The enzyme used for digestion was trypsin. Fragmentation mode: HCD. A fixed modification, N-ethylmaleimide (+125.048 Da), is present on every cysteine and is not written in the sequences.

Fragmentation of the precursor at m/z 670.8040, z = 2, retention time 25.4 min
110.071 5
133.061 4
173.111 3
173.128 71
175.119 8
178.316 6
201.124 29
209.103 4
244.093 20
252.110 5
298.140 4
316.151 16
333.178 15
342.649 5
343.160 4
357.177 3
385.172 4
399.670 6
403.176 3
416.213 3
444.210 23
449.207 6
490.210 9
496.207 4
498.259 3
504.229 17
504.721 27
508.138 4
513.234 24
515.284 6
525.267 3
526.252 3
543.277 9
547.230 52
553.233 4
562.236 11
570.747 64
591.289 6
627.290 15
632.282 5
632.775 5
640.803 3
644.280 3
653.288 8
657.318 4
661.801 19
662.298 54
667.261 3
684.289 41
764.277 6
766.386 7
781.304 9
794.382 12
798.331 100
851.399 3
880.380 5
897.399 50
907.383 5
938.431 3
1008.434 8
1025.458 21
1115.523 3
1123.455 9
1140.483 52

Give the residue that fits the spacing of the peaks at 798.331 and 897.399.
The spacing of 99.068 matches valine (V), whose residue mass is 99.068.

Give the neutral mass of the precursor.
The value is 1339.593 Da, the product of (m/z − 1.00728) and 2.

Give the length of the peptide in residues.
Peptide length = 11 residues.

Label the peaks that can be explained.
y6	798.331
a2	173.128
y9++	570.747
parent-NH3++	662.298
y9	1140.483
y4	547.230
y7	897.399
y5	684.289
b2	201.124
y8-NH3++	504.721
y8++	513.234
b4	444.210
y8	1025.458
DQ internal	244.093
parent-H2O++	661.801
y8-H2O++	504.229
b3	316.151
y10++	627.290
b7	794.382
y9-NH3++	562.236
b5	543.277
y9-NH3	1123.455
y3	490.210
y6-NH3	781.304
y1	175.119
y8-NH3	1008.434
a7	766.386
y6++	399.670
y7++	449.207
a5	515.284
imm(H)	110.071
y5++	342.649
NH internal	252.110
y7-NH3	880.380
b3-H2O	298.140
DQV internal	343.160
b6	657.318
y2	403.176
LDQ internal	357.177
b9	938.431
b5-NH3	526.252
b8	851.399
a4	416.213
y5-NH3	667.261
b5-H2O	525.267

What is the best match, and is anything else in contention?
SLDQVNHGSCR (prob. 99%)

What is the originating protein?
Uncharacterized protein (FGENESH: predicted gene_16.34, A0A0K3CR15, Rhodotorula toruloides), residues 36 to 46; it is shared, with other genes numbering 1.

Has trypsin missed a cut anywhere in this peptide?
None.

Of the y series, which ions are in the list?
y1, y2, y3, y4, y5, y6, y7, y8, y9 and y10.

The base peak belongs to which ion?
The peak at m/z 798.331 is y6: the last 6 residues (NHGSCR), charge 1+.